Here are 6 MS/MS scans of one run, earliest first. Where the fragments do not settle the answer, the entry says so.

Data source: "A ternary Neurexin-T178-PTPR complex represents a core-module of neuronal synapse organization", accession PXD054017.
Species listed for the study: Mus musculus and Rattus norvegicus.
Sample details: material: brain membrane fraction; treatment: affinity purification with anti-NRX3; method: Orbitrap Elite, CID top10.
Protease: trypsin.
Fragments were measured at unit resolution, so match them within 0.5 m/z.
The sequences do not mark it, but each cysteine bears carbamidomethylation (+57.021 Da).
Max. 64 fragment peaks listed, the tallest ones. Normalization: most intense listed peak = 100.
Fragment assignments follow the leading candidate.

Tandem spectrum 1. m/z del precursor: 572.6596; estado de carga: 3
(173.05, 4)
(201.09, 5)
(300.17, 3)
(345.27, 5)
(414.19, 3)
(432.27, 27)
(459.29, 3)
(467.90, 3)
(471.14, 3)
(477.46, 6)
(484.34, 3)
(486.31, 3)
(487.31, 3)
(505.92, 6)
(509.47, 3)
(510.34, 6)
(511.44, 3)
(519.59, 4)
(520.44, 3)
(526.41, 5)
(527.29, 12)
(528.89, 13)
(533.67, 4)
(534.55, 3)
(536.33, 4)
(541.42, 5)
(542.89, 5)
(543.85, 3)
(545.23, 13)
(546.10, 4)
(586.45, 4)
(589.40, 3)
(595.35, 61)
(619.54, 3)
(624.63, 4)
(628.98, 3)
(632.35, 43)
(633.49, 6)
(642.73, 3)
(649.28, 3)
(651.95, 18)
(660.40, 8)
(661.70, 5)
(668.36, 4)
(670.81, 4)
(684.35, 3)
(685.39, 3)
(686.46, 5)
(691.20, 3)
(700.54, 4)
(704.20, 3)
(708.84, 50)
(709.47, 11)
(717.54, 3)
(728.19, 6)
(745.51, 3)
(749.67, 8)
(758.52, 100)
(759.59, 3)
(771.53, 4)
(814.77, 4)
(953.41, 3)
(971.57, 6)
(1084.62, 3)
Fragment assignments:
- b2, 201.09
- b3, 300.17
- y3, 345.27
- y4, 432.27
- b5, 527.29
- b11²⁺, 542.89
- y5, 545.23
- y5 M+1, 546.10
- y12²⁺, 595.35
- y6, 632.35
- y6 M+1, 633.49
- y13²⁺, 651.95
- b14²⁺, 686.46
- y14²⁺, 708.84
- y7, 745.51
- y15²⁺, 758.52
- b16²⁺, 771.53
- b11, 1084.62
Best hit: SLVNLGGSKS(+27.99)ISISVAR
Posterior probability: 0.55
Other candidates: SLVNLGGS(+27.99)KSISISVAR 0.35
Too few site-determining ions to place the modification firmly.

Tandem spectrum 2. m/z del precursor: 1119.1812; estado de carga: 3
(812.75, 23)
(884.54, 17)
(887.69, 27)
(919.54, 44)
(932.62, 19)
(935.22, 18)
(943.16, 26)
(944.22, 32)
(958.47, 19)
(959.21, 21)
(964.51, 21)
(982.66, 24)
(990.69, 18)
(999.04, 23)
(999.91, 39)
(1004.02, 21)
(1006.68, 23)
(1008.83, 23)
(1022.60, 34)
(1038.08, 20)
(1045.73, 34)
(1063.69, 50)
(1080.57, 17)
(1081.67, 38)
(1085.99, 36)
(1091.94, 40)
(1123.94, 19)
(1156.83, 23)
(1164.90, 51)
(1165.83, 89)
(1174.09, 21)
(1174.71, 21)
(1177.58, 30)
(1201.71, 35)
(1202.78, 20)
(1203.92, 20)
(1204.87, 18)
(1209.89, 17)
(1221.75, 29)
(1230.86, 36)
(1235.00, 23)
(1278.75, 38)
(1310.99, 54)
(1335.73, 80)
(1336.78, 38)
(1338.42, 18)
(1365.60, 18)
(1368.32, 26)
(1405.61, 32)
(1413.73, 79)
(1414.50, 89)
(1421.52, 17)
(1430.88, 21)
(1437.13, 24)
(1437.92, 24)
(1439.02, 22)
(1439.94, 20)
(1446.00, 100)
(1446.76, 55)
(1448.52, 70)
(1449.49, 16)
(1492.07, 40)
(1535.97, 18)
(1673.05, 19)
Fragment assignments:
- y19²⁺, 887.69
- y9, 919.54
- y20-H2O²⁺, 935.22
- y20²⁺, 944.22
- y10, 1006.68
- y30³⁺, 1038.08
- y11, 1063.69
- y22²⁺, 1081.67
- y12, 1164.90
- y24²⁺, 1174.09
- y13, 1221.75
- y25²⁺, 1230.86
- y14, 1278.75
- y26²⁺, 1310.99
- y15, 1335.73
- y15 M+1, 1336.78
- y27²⁺, 1368.32
- y28²⁺ or b28²⁺, 1448.52
- y29²⁺, 1492.07
- y17, 1535.97
- y18, 1673.05
Best hit: ES(+27.99)ESCDCLQGFQLTHSLGGGTGSGMGTLLISK
Posterior probability: 0.55
Other candidates: ESES(+27.99)CDCLQGFQLTHSLGGGTGSGMGTLLISK 0.30; other 0.15
Too few site-determining ions to place the modification firmly.

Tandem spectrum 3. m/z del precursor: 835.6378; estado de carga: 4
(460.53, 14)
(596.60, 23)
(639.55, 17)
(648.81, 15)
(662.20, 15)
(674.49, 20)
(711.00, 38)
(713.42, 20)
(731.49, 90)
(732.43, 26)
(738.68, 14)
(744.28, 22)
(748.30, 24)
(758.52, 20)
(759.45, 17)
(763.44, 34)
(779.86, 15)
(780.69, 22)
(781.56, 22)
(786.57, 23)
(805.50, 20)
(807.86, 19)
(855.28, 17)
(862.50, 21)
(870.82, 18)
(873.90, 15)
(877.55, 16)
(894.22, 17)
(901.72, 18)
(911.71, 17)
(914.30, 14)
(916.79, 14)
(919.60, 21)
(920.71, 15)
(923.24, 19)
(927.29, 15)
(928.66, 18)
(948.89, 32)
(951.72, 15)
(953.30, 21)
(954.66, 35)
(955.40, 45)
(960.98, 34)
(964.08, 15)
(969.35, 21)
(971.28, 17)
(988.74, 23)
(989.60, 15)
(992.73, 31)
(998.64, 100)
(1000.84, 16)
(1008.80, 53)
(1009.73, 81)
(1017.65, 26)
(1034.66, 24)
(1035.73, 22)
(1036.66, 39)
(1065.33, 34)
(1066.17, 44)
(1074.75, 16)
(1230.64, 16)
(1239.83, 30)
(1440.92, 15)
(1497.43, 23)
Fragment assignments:
- y9²⁺ or y4, 460.53
- y6, 674.49
- y7-H2O or b12²⁺, 713.42
- y7, 731.49
- y7 M+1, 732.43
- y8, 862.50
- y19²⁺, 901.72
- y9, 919.60
- y9 M+1, 920.71
- b18²⁺, 1017.65
- y10, 1034.66
- b20²⁺, 1074.75
- b24-H2O²⁺, 1230.64
- b24²⁺, 1239.83
- b28²⁺, 1440.92
Best hit: EAESCDCLQGFQLTHSLGGGTGS(+27.99)GMGTLLISK
Posterior probability: 0.20
Other candidates: EAESCDCLQGFQLTHSLGGGT(+27.99)GSGMGTLLISK 0.05; other 0.75
Too few site-determining ions to place the modification firmly.

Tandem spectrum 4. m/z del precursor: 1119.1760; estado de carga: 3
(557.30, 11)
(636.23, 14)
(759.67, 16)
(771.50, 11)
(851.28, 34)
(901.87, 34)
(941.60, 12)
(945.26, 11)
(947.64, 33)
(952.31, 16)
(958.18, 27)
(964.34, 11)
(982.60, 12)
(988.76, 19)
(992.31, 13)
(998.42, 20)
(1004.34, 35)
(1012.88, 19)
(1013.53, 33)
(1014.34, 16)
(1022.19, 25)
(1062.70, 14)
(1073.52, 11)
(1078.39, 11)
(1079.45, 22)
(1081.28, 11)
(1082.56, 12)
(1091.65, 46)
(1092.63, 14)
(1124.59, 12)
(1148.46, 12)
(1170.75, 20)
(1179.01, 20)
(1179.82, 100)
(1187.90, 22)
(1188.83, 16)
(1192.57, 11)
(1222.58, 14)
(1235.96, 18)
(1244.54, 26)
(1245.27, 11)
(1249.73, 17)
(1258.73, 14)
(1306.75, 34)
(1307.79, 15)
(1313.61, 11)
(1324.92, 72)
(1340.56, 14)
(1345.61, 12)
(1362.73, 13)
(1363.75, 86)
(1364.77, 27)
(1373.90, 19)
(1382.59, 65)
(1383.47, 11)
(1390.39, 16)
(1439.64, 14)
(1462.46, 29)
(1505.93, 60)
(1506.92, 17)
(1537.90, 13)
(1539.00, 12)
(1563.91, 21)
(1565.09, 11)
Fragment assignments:
- y7, 759.67
- y18²⁺, 851.28
- y19²⁺, 901.87
- y9, 947.64
- y20²⁺, 958.18
- y29³⁺, 1004.34
- y21²⁺, 1022.19
- b20²⁺, 1082.56
- y11, 1091.65
- y11 M+1, 1092.63
- b10-H2O, 1148.46
- y12, 1192.57
- y13, 1249.73
- y14, 1306.75
- y14 M+1, 1307.79
- b11, 1313.61
- y26²⁺, 1324.92
- y15, 1363.75
- y15 M+1, 1364.77
- y27²⁺, 1382.59
- y28²⁺, 1462.46
- y29²⁺, 1505.93
- y17, 1563.91
- y17 M+1, 1565.09
Best hit: ESESCDCLQGFQLTHSLGGGTGSGMGTLLIS(+27.99)K
Posterior probability: 0.50
Other candidates: ESESCDCLQGFQLTHSLGGGTGSGMGT(+27.99)LLISK 0.35; other 0.15
Too few site-determining ions to place the modification firmly.

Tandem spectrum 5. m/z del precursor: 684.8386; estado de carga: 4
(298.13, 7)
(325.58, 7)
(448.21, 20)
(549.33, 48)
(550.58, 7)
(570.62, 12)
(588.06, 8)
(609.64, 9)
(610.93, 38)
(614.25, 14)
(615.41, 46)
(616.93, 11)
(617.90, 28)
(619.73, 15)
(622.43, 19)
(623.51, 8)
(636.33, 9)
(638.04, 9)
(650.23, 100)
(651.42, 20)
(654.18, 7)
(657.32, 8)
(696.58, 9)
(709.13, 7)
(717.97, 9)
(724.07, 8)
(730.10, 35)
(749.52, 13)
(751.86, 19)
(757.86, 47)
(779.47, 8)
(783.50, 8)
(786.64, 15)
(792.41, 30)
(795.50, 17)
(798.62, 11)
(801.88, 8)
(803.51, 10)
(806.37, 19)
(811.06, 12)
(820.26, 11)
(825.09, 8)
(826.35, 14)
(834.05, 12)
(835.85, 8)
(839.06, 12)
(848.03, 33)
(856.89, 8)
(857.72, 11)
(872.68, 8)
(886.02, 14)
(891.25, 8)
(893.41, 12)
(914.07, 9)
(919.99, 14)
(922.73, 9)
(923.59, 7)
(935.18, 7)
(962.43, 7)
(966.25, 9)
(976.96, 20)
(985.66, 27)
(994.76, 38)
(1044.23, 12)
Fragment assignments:
- b3-H2O, 298.13
- y5²⁺, 325.58
- y3, 448.21
- y4, 549.33
- y5, 650.23
- y5 M+1, 651.42
- y6, 749.52
- b15-H2O²⁺, 783.50
- b15²⁺, 792.41
- y7, 806.37
- b16-H2O²⁺, 848.03
- b16²⁺, 856.89
- y8, 893.41
- b17²⁺, 922.73
- b9, 962.43
- b18²⁺, 966.25
- b19²⁺, 994.76
- b20²⁺, 1044.23
Best hit: LTTPTYGDLNHLVSAT(+27.99)MSGVTTCLR
Posterior probability: 0.30
Other candidates: LTTPTYGDLNHLVS(+27.99)ATMSGVTTCLR 0.05; other 0.65
Too few site-determining ions to place the modification firmly.

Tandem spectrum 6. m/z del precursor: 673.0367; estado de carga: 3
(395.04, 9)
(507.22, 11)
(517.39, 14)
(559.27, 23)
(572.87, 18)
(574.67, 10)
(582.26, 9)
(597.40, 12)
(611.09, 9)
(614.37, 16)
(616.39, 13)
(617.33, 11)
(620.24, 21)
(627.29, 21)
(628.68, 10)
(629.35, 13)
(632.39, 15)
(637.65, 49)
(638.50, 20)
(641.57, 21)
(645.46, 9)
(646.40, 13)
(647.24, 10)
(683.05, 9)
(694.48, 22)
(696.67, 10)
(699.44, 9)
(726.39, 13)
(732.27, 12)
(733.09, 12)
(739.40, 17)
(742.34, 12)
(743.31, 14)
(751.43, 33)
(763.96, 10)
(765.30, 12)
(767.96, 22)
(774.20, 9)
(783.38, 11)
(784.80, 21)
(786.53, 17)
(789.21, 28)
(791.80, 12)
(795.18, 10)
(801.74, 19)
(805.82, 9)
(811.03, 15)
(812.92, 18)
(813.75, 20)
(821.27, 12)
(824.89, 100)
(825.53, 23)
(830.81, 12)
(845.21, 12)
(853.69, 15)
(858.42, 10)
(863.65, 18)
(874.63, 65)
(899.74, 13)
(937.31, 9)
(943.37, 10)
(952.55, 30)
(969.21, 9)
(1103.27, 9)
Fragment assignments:
- y11²⁺, 637.65
- y12²⁺, 694.48
- b7-NH3, 726.39
- b7, 743.31
- y13²⁺, 751.43
- y6, 789.21
- y14²⁺, 824.89
- y15²⁺, 874.63
- y17²⁺, 952.55
Best hit: IGVVFNIGTVDIS(+27.99)IKEER
Posterior probability: 0.35
Other candidates: other 0.65